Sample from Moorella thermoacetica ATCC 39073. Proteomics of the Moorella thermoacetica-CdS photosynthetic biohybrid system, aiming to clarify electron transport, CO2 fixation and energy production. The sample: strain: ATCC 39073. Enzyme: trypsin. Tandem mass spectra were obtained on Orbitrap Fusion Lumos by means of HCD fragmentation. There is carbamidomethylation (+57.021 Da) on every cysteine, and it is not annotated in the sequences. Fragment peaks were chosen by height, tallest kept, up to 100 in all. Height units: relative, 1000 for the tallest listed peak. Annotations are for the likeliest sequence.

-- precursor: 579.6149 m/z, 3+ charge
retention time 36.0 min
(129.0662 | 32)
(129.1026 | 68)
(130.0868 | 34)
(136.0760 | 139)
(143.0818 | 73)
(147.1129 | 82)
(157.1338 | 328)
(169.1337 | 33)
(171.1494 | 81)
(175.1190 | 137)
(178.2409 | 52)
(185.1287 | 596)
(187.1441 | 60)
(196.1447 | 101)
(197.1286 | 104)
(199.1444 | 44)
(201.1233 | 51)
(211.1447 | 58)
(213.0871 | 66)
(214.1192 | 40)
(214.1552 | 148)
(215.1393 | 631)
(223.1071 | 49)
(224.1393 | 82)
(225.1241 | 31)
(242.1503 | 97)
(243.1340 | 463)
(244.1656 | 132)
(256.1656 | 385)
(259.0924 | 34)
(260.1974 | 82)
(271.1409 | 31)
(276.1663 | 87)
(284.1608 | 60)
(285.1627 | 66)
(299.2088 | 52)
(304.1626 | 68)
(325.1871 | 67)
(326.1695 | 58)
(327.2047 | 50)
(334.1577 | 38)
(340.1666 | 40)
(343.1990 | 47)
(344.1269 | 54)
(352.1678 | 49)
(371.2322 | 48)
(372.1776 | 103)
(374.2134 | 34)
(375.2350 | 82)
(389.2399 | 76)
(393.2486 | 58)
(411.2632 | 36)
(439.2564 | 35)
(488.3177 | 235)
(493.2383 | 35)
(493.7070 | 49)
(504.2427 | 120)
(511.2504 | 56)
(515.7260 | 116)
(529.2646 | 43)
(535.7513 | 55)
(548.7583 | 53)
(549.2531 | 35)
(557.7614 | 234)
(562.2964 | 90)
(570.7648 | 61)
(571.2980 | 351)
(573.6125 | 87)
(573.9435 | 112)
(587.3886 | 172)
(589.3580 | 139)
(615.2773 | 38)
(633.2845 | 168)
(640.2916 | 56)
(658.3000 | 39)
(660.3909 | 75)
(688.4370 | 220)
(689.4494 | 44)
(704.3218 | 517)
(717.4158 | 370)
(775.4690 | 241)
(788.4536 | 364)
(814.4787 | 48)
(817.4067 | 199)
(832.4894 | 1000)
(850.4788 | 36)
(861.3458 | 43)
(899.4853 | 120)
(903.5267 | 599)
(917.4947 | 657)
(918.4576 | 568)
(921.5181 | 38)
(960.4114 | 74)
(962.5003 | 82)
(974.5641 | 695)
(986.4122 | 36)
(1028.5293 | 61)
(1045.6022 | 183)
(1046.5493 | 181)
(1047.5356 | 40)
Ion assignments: no ion series assigned
Possible peptides: no peptide assigned
Neutral mass: 1735.823 Da